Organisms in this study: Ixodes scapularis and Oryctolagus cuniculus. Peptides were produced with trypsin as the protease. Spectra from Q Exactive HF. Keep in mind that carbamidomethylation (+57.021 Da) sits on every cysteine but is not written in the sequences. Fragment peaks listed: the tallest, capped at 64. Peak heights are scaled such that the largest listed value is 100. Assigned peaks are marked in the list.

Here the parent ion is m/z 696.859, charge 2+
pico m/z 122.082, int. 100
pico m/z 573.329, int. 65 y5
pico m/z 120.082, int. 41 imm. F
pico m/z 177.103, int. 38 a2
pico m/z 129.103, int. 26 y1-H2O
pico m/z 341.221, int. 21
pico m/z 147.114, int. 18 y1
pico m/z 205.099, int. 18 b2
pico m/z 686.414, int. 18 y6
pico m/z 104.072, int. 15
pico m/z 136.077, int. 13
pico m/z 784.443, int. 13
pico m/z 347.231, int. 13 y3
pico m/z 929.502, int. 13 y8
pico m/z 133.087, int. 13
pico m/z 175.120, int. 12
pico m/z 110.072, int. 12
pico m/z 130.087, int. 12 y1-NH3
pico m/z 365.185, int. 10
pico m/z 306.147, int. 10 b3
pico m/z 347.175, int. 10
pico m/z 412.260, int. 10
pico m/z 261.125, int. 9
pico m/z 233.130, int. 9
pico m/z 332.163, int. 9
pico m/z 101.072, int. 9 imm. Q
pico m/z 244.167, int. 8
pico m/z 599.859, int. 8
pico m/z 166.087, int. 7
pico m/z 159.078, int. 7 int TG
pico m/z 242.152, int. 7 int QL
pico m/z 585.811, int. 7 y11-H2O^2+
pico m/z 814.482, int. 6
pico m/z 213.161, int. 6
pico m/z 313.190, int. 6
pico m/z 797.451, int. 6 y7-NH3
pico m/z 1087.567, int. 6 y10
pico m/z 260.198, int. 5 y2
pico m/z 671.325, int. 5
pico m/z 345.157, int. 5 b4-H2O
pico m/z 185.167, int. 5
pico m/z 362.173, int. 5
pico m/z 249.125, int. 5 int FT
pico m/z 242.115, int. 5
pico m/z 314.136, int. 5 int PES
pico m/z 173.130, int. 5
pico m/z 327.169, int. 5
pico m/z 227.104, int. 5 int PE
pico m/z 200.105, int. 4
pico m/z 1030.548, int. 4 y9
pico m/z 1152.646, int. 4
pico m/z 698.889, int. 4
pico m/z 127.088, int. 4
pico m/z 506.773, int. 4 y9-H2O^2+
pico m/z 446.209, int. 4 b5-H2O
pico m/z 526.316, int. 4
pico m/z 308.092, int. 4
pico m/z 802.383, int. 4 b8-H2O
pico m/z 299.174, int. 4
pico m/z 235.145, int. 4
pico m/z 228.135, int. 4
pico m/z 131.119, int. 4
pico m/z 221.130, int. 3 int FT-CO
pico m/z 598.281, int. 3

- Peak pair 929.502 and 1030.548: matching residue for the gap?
  Gap 101.046: threonine (T), residue mass 101.048.

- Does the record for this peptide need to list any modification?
  None.

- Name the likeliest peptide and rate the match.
  GFTGTDQLPESLK (0.99)

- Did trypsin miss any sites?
  Missed cleavages: none.